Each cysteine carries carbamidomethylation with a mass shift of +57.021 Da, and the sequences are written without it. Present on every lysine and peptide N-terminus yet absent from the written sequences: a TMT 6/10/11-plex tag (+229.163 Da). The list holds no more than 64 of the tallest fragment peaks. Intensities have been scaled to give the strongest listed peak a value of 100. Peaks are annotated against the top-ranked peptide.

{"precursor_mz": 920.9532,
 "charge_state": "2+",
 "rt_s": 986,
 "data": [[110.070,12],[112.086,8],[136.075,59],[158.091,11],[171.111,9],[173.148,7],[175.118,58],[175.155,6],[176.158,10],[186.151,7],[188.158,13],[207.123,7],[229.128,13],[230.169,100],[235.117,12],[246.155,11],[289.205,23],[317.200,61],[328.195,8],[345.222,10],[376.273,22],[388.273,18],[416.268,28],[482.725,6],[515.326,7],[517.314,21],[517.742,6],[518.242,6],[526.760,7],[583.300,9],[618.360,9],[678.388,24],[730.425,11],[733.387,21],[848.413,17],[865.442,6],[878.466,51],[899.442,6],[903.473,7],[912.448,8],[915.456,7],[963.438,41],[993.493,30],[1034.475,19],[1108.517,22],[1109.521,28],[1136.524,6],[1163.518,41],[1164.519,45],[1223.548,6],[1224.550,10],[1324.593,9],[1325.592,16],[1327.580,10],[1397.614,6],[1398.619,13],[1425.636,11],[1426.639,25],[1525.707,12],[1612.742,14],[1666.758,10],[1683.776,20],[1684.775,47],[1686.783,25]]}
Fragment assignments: immonium R-NH3 = 112.086; immonium Y = 136.075; y1-NH3 = 158.091; internal AV = 171.111; y1 = 175.118; y2-NH3 = 229.128; intact tag = 230.169; y2 = 246.155; a1 = 289.205; b1 = 317.200; y3-NH3 = 328.195; y3 = 345.222; a2 = 388.273; b2 = 416.268; y5 = 515.326; b3 = 517.314; b4 = 618.360; y6 = 678.388; b5 = 733.387; b6 = 848.413; y8 = 878.466; p-NH3^2+ = 912.448; b7 = 963.438; y9 = 993.493; b8 = 1034.475; y10 = 1108.517; y10 13C = 1109.521; b9 = 1163.518; b9 13C = 1164.519; y11 = 1223.548; y12 = 1324.593; b11 = 1397.614; y13 = 1425.636
Possible sequences:
- SVTTDDDAEYAVVAR, probability 99%
Modified residues: only the fixed ones
Calculated mass: 1839.9053 Da
Precursor error: -7.3 ppm
Explained intensity: 69%
Bond coverage: 14 of 14
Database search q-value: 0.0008
Measured neutral mass: 1839.892 Da
Cleavage: one end was not made by the enzyme
Order taken from the database: none

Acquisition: The proteins underwent trypsin digestion. Peptide fragmentation: HCD.